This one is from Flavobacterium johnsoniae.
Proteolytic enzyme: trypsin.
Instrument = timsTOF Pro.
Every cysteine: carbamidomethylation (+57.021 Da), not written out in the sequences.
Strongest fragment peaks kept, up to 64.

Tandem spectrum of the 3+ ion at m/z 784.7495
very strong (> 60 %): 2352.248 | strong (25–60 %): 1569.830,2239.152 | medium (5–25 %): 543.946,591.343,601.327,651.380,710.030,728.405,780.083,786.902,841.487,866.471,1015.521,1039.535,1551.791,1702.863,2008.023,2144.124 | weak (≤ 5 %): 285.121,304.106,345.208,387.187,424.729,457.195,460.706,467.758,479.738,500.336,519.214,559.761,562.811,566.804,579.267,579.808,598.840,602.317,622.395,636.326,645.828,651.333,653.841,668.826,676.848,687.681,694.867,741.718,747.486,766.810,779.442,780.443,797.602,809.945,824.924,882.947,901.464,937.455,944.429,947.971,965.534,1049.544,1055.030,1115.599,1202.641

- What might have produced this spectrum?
  - IPINNVQSVGESSWIHFVTPK | near certain, 99%

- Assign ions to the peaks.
  2239.15 = y20 | 728.41 = y6 | 841.49 = y7 | 2008.02 = b18 | 591.34 = y5 | 866.47 = b8 | 651.38 = b6 | 601.33 = y10++ | 965.53 = b9 | 345.21 = y3 | 1055.03 = b19++ | 779.44 = b7

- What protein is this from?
  Translocation and assembly module TamB C-terminal domain-containing protein (SAMN05444388_10262, A0A1M5IEC4), residues 1078 to 1098 (not unique: other genes encoding it, 1).

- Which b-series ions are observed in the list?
  b6, b7, b8, b9, b18 and b19.

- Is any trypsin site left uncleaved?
  There are none.